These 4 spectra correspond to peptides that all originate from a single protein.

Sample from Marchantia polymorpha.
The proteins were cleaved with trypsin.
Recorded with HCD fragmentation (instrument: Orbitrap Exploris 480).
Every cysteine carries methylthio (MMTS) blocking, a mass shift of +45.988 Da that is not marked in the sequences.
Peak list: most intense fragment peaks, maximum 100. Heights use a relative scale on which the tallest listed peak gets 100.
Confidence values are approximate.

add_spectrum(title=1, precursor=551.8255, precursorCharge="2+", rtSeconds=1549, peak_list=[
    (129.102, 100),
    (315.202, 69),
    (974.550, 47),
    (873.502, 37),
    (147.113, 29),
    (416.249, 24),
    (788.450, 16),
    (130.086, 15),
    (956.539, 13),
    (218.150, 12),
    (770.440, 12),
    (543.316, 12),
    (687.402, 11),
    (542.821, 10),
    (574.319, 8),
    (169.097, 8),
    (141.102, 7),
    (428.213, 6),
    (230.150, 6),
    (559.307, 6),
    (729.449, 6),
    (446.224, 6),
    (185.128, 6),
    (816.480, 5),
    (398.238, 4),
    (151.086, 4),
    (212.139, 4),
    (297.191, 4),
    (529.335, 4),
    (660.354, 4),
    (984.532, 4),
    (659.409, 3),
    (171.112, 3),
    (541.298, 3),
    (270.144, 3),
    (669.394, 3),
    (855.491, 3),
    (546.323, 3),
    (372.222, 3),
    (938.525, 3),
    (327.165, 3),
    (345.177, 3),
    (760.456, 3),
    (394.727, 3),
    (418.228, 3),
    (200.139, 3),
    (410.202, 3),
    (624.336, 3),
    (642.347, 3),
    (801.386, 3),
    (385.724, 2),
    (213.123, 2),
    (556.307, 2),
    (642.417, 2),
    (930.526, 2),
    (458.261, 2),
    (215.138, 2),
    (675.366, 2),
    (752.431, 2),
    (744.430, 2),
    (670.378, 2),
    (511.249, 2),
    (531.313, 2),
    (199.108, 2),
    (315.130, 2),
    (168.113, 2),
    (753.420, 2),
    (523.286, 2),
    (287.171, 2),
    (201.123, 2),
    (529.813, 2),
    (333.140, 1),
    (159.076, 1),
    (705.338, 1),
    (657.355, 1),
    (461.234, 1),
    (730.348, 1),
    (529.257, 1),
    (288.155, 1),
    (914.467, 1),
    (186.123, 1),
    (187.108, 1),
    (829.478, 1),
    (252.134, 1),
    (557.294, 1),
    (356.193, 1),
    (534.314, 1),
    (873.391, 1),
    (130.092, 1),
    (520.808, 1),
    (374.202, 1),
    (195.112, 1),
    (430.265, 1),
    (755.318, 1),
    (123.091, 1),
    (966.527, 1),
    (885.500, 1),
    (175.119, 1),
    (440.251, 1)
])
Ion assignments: {"y1-H2O": 129.102, "y1-NH3": 130.086, "PA-CO internal": 141.102, "y1": 147.113, "TG internal": 159.076, "PA internal": 169.097, "TP-CO internal": 171.112, "TP internal": 199.108, "y2-H2O": 200.139, "y2-NH3": 201.123, "b2-H2O": 212.139, "b2-NH3": 213.123, "IT internal": 215.138, "y2": 218.150, "b2": 230.150, "b3-NH3": 270.144, "b3": 287.171, "SSL internal": 288.155, "y3-H2O": 297.191, "y3": 315.202, "TGSS internal": 333.140, "GSSL internal": 345.177, "b4-H2O": 356.193, "b4": 374.202, "b8-H2O²⁺": 385.724, "b8²⁺": 394.727, "y4-H2O": 398.238, "y4": 416.249, "b5": 461.234, "y5": 529.335, "p-H2O²⁺": 542.821, "p-NH3²⁺": 543.316, "a6": 546.323, "b6-H2O": 556.307, "b6-NH3": 557.294, "b6": 574.319, "y6": 642.417, "a7": 659.409, "b7-H2O": 669.394, "b7-NH3": 670.378, "b7": 687.402, "y7": 729.449, "a8": 760.456, "b8-H2O": 770.440, "b8": 788.450, "y8": 816.480, "y9-H2O": 855.491, "y9": 873.502, "b9": 885.500, "b10-H2O": 938.525, "b10": 956.539, "y10": 974.550}
Proposed sequence: KTGSSLITPAK
Certainty: 0.99

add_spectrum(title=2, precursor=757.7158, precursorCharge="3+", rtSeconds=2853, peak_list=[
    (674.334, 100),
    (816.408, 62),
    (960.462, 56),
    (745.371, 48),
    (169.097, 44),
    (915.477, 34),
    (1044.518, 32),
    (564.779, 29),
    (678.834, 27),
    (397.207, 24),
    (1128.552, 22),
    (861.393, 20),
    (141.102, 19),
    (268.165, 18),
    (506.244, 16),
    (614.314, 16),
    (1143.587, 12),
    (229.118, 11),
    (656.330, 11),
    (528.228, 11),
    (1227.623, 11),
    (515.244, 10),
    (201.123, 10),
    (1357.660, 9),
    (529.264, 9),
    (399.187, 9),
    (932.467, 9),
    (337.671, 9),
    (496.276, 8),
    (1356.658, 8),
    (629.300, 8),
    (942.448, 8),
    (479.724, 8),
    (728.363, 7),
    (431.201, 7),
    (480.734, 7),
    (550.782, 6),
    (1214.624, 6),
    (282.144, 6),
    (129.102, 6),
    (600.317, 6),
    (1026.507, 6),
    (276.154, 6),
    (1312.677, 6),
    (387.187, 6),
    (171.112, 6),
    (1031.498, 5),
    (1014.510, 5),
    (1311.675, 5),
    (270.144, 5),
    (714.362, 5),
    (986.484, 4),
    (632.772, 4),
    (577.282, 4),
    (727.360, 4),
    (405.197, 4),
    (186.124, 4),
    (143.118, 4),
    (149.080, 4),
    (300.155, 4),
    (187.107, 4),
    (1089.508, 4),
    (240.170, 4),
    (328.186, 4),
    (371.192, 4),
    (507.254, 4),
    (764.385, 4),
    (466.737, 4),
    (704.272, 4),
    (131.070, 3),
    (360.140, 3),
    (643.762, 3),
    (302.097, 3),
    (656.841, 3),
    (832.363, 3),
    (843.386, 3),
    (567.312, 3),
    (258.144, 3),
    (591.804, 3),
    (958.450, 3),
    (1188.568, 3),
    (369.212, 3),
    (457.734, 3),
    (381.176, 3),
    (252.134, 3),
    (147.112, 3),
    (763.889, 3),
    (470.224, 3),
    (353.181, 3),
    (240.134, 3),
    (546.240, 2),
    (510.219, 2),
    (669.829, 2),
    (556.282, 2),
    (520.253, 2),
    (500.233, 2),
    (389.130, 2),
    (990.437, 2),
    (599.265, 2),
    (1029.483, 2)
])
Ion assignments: {"b2²⁺": 129.102, "PA-CO internal": 141.102, "AV-CO internal": 143.118, "y1": 147.112, "PA internal": 169.097, "AV internal": 171.112, "VE-CO internal": 201.123, "VE internal": 229.118, "AAP internal": 240.134, "b2-NH3": 240.170, "PAT-H2O internal": 252.134, "y2-H2O": 258.144, "VPA internal": 268.165, "PAT internal": 270.144, "y2": 276.154, "AVE-H2O internal": 282.144, "AVE internal": 300.155, "GED internal": 302.097, "VEV internal": 328.186, "y6²⁺": 337.671, "TEE internal": 360.140, "EVAA internal": 371.192, "y3-H2O": 387.187, "SGED internal": 389.130, "PAVE internal": 397.207, "PATE internal": 399.187, "y3": 405.197, "b8²⁺": 431.201, "b9²⁺": 480.734, "PAVEV internal": 496.276, "y4": 506.244, "b10-H2O²⁺": 520.253, "PATEE internal": 528.228, "b10²⁺": 529.264, "b11²⁺": 564.779, "PAVEVA internal": 567.312, "y5": 577.282, "b12²⁺": 614.314, "b13-H2O²⁺": 669.829, "y6": 674.334, "b13²⁺": 678.834, "y7-H2O": 727.360, "b14²⁺": 728.363, "y7": 745.371, "b15²⁺": 763.889, "b15²⁺ 13C": 764.385, "y8": 816.408, "b8-H2O": 843.386, "b8": 861.393, "y9": 915.477, "a9": 932.467, "b9-H2O": 942.448, "b9": 960.462, "y10-H2O": 1026.507, "y10": 1044.518, "b11": 1128.552, "y11": 1143.587, "y12": 1214.624, "b12": 1227.623, "y13": 1311.675, "y13 13C": 1312.677, "b13": 1356.658, "b13 13C": 1357.660}
Proposed sequence: KKDTSGEDVPAVEVAAPATEEK
Certainty: 0.99

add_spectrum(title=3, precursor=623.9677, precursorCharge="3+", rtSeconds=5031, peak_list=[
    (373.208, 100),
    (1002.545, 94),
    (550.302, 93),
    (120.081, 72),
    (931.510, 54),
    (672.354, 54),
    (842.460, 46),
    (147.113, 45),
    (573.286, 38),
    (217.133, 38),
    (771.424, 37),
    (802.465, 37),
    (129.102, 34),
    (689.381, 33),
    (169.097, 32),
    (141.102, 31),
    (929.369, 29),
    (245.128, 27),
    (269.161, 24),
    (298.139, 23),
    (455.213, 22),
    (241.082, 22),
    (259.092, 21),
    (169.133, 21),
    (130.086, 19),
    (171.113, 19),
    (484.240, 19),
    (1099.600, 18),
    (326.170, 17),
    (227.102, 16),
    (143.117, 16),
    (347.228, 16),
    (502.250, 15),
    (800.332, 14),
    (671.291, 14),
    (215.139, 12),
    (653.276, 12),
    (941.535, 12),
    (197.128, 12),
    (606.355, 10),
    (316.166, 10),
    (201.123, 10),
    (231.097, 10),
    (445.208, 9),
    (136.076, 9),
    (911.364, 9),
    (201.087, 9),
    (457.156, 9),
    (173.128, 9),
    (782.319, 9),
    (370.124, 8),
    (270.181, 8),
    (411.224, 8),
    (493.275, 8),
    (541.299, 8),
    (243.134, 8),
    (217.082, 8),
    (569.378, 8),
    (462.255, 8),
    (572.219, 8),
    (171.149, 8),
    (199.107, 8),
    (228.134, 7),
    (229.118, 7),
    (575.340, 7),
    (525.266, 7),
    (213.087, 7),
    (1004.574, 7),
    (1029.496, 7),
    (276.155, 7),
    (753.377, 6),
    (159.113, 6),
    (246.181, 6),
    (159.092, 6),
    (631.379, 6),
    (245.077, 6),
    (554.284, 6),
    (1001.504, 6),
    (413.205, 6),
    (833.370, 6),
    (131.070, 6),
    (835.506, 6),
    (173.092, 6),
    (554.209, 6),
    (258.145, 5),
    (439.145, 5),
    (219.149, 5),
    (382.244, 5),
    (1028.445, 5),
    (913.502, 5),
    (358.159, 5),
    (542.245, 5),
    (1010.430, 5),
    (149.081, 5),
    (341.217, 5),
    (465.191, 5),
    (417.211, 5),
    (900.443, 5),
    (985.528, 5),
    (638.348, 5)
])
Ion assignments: {"y1-H2O": 129.102, "y1-NH3": 130.086, "y1": 147.113, "a2": 231.097, "b2-H2O": 241.082, "y2-H2O": 258.145, "b2": 259.092, "VAV internal": 270.181, "y2": 276.155, "AEP internal": 298.139, "PVE internal": 326.170, "AVVA internal": 341.217, "VEE internal": 358.159, "b3-H2O": 370.124, "y3": 373.208, "ESPV internal": 413.205, "PVEE internal": 455.213, "b4-H2O": 457.156, "y4-H2O": 484.240, "y4": 502.250, "b5-H2O": 554.209, "PVEEV internal": 554.284, "b5": 572.219, "y5": 573.286, "b6-H2O": 653.276, "b6": 671.291, "y6": 672.354, "y7": 771.424, "b7-H2O": 782.319, "b7": 800.332, "y8": 842.460, "b8-H2O": 911.364, "b8": 929.369, "y9": 941.535, "b9-H2O": 1010.430, "b9": 1028.445}
Proposed sequence: EEESPVEEVAVVAEPEK
Certainty: 0.99
Likely co-fragmented peptide: FPAELNLDTVK (2+, m/z 623.83): b2 245.128, y2 246.181, b3 316.166, y3 347.228, b4 445.208, y4 462.255, y5 575.340, y6 689.381, y7 802.465, b8 900.443, y8 931.510, y9 1002.545, y10 1099.600

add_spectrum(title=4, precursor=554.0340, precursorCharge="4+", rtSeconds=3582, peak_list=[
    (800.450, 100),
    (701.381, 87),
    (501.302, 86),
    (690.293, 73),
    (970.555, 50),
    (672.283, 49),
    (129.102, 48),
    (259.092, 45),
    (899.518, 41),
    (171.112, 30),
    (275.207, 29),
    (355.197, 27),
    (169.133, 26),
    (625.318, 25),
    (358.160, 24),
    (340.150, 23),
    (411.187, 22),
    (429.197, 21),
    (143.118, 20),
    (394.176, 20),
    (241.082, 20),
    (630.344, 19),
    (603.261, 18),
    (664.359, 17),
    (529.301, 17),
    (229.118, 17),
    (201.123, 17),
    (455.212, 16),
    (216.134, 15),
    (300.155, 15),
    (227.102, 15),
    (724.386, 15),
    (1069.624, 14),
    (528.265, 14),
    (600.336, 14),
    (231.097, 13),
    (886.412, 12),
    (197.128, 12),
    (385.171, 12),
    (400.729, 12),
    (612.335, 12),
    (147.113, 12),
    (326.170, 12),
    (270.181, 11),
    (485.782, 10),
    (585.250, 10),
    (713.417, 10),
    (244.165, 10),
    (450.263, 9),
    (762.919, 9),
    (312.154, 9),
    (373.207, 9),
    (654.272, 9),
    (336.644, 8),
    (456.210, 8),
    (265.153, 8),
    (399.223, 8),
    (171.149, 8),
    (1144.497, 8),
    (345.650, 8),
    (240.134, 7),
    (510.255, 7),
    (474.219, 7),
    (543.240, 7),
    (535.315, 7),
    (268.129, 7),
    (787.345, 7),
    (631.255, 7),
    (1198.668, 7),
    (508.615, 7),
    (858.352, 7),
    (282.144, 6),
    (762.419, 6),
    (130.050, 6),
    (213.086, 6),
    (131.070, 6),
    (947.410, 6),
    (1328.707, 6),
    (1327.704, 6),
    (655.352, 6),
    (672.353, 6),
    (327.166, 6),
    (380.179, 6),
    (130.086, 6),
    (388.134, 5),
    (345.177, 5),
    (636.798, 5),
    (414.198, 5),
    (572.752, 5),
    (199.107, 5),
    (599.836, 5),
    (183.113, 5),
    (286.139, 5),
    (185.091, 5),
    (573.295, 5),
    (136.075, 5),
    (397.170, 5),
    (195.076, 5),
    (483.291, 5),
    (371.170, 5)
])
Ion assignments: {"y1-H2O": 129.102, "y1-NH3": 130.086, "VA-CO internal": 143.118, "y1": 147.113, "PV-CO internal": 169.133, "VA internal": 171.112, "SP internal": 185.091, "PV internal": 197.128, "b2-NH3": 199.107, "VE-CO internal": 201.123, "b2": 216.134, "EP internal": 227.102, "VE internal": 229.118, "EE-CO internal": 231.097, "EE-H2O internal": 241.082, "EE internal": 259.092, "VAV internal": 270.181, "y2": 275.207, "EVA-H2O internal": 282.144, "EVA internal": 300.155, "PVE internal": 326.170, "b3-H2O": 327.166, "b6-H2O²⁺": 336.644, "VEE-H2O internal": 340.150, "b3": 345.177, "b6²⁺": 345.650, "PEK internal": 355.197, "VEE internal": 358.160, "b7-H2O²⁺": 385.171, "EEE internal": 388.134, "b7²⁺": 394.176, "EVAV internal": 399.223, "y7²⁺": 400.729, "EEVA internal": 429.197, "y8²⁺": 450.263, "PVEE internal": 455.212, "b4-H2O": 456.210, "b4": 474.219, "y4-H2O": 483.291, "y9²⁺": 485.782, "y4": 501.302, "y14³⁺": 508.615, "y10²⁺": 535.315, "b10²⁺": 572.752, "b5-H2O": 585.250, "y11²⁺": 599.836, "b5": 603.261, "y5-H2O": 612.335, "PVEEVA internal": 625.318, "y5": 630.344, "y12-H2O²⁺": 655.352, "y12²⁺": 664.359, "b6-H2O": 672.283, "b6": 690.293, "y6": 701.381, "y14²⁺": 762.419, "y14²⁺ 13C": 762.919, "b7": 787.345, "y7": 800.450, "b8": 886.412, "y8": 899.518, "y9": 970.555, "y10": 1069.624, "b10": 1144.497, "y11": 1198.668, "y12": 1327.704, "y12 13C": 1328.707}
Proposed sequence: SKEEESPVEEVAVVAEPEKK
Certainty: 0.99

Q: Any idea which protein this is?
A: Nop domain-containing protein (AXG93_3105s1200, A0A176WKQ4).

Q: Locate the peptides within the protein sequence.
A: KTGSSLITPAK (521-531), SKEEESPVEEVAVVAEPEKK (556-575), EEESPVEEVAVVAEPEK (558-574), KKDTSGEDVPAVEVAAPATEEK (579-600).

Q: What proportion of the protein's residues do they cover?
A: The covered part amounts to 53 of 634 residues (8%).